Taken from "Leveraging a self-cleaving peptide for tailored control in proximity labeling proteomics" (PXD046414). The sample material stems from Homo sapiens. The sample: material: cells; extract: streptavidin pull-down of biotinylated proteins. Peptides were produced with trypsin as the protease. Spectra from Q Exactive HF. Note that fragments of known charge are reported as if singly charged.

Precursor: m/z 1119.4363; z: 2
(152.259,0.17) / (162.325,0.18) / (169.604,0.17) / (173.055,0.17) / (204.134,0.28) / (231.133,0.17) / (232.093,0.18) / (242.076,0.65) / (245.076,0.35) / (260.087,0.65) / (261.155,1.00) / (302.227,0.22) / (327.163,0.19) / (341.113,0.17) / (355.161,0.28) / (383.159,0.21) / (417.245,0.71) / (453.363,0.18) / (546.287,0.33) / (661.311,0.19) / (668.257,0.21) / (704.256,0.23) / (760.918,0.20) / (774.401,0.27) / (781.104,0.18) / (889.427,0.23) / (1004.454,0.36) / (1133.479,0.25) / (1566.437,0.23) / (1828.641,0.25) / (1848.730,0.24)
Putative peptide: DGSLEDDEDEEDDLDEGVGGK
Est. probability: 99%
Competing matches: n/a
Theoretical neutral mass: 2236.8615 Da; Cleavages seen: 11 of 20; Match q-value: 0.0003; Protein match: General transcription factor 3C polypeptide 1 (GTF3C1, Q12789); Position in protein: 1609-1629; Species: Homo sapiens
Peak labels:
261.155	y3
417.245	y5
260.087	b3
242.076	b3-H2O
1004.454	y10
245.076	int. ED
546.287	y6
355.161	b4-H2O
204.134	y2
774.401	y8
1133.479	y11
889.427	y9
661.311	y7
232.093	a3
173.055	b2